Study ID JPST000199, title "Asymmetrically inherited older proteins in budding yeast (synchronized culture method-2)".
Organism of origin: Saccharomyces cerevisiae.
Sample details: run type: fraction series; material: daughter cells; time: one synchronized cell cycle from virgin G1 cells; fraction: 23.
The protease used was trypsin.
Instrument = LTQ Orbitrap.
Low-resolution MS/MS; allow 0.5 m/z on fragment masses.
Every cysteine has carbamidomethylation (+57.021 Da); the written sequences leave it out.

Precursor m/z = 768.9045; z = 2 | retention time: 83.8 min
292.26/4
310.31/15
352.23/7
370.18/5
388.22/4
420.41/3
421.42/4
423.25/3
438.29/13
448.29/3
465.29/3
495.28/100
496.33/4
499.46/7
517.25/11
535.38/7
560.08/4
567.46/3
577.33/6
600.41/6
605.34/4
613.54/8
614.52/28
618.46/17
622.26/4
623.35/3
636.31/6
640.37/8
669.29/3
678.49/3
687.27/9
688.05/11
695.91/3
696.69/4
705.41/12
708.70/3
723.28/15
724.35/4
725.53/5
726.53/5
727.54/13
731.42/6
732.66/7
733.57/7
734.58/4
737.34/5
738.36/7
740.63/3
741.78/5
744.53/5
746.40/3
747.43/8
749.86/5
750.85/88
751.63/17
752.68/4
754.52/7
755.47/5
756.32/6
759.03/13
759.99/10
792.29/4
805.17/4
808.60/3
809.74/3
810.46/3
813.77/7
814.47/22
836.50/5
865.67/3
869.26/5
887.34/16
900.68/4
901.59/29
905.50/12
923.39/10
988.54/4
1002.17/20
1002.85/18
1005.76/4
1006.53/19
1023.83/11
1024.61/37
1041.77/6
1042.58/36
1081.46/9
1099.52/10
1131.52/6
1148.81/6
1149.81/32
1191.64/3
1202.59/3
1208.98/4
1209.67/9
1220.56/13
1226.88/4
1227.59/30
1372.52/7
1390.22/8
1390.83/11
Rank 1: GSTAAFTSSILGQYK(+6)
Reliability: 99%
Alternative assignments: none in contention
PTMs: a heavy SILAC label on K15; Molecular formula: C62[13C]6H107N17O23; Calculated monoisotopic mass: 1535.7927 Da; Error: +1.1 ppm; Share of listed intensity explained: 26%; Backbone bonds with an ion: 7 of 14; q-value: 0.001; Protein match: Folylpolyglutamate synthase (MET7, Q08645); Organism: Saccharomyces cerevisiae; Observed mass: 1535.794 Da; Residues the ladder does not order: G1-A4, L11-K15
Fragment assignments: 370.18 b5-H2O+, 388.22 b5+, 517.25 b6-H2O+, 535.38 b6+, 614.52 y5+, 618.46 b7-H2O+, 636.31 b7+, 688.05 y13-H2O++, 705.41 b8-H2O+, 723.28 b8+, 724.35 b8+ isotope, 727.54 y6+, 810.46 b9+, 814.47 y7+, 901.59 y8+, 905.50 b10-H2O+, 923.39 b10+, 1002.85 y9+, 1149.81 y10+, 1220.56 y11+